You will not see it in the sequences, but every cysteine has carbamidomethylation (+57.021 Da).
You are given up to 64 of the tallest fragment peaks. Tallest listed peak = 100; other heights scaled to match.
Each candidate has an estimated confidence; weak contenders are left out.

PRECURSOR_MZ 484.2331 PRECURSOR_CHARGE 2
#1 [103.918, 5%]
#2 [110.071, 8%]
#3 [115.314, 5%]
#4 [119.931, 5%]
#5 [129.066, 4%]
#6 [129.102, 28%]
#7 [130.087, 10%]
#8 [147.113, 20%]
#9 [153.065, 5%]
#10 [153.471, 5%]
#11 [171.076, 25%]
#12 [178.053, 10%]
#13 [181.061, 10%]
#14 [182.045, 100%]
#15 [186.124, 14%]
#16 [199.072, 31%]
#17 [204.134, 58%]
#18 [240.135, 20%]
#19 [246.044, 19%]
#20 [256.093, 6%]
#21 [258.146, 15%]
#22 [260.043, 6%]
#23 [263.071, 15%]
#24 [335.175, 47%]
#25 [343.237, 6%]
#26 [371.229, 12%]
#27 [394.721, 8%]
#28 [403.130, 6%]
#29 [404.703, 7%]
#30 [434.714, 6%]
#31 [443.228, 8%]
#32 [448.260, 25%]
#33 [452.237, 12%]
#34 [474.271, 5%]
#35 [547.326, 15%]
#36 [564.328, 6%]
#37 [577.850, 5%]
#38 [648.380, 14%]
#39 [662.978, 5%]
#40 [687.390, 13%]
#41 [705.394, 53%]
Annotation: 129.10: y1-H2O, 130.09: y1-NH3, 147.11: y1, 186.12: y2-H2O, 199.07: b2-CH4SO, 204.13: y2, 240.14: internal GTV-H2O, 256.09: b3-CH4SO, 258.15: internal GTV, 263.07: b2, 335.18: y3, 371.23: internal GTVL, 403.13: b4-H2O, 448.26: y4, 452.24: p-CH4SO++, 547.33: y5, 648.38: y6, 687.39: y7-H2O, 705.39: y7
Possible identities:
1. DM(+15.99)GTVLMGK | very high, 99%
Theoretical neutral mass: 966.4514 Da
Explained intensity: 61%
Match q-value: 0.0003
Measured neutral mass: 966.452 Da
Order taken from the database: D1-M2

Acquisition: Digestion protease: trypsin. Instrument: Q Exactive; fragmentation: HCD.